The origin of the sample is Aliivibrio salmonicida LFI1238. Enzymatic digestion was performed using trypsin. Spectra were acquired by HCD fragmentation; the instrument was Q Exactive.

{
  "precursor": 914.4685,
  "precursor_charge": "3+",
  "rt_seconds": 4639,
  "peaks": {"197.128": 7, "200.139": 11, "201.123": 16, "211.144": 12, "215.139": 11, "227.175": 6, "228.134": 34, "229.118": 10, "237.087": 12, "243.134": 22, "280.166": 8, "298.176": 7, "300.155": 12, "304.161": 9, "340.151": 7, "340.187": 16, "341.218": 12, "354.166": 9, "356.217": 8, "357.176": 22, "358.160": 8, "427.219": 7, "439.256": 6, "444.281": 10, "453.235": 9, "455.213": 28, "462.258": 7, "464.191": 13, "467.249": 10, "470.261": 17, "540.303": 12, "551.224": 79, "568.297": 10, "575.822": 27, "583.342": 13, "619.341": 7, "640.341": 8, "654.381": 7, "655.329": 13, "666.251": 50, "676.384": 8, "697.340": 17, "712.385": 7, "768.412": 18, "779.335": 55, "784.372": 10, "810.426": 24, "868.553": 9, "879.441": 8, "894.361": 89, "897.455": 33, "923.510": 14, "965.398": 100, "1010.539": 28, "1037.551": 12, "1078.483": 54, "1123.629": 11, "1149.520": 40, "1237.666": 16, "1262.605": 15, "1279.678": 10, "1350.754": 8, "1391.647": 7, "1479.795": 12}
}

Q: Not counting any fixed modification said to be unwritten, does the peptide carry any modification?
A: Yes. The peptide carries the following: carbamidomethylation on C22.

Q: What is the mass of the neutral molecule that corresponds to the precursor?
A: 2740.384 Da, which is the difference m/z − 1.00728 multiplied by 3.

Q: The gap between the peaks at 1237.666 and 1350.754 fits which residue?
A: The peaks are 113.088 apart, matching leucine or isoleucine (L/I) with residue mass 113.084.

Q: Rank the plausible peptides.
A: ISPIEDIEIINLELALADLDSC[Carbamidomethyl]ER 0.99

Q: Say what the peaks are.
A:
  200.139 internal IN-CO
  201.123 b(2)
  211.144 internal PI
  215.139 internal IE-CO
  227.175 internal II
  228.134 internal IN
  229.118 internal DI
  243.134 internal IE
  280.166 b(3)-H2O
  298.176 b(3)
  300.155 internal LAD
  304.161 y(2)
  340.151 internal IED-H2O
  340.187 internal PIE
  341.218 internal IIN
  356.217 internal IEI
  357.176 internal NLE
  358.160 internal IED
  427.219 internal SPIE
  455.213 internal PIED
  464.191 y(3)
  470.261 internal EIIN
  540.303 b(5)
  551.224 y(4)
  568.297 internal PIEDI
  655.329 b(6)
  666.251 y(5)
  697.340 internal PIEDIE
  768.412 b(7)
  779.335 y(6)
  879.441 b(8)-H2O
  894.361 y(7)
  897.455 b(8)
  965.398 y(8)
  1010.539 b(9)
  1078.483 y(9)
  1123.629 b(10)
  1149.520 y(10)
  1237.666 b(11)
  1262.605 y(11)
  1350.754 b(12)
  1391.647 y(12)
  1479.795 b(13)

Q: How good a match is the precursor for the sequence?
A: The theoretical m/z is 914.4686, which gives an error of -0.1 ppm.

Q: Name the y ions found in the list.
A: y2, y3, y4, y5, y6, y7, y8, y9, y10, y11 and y12.

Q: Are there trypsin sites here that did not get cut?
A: The peptide contains none.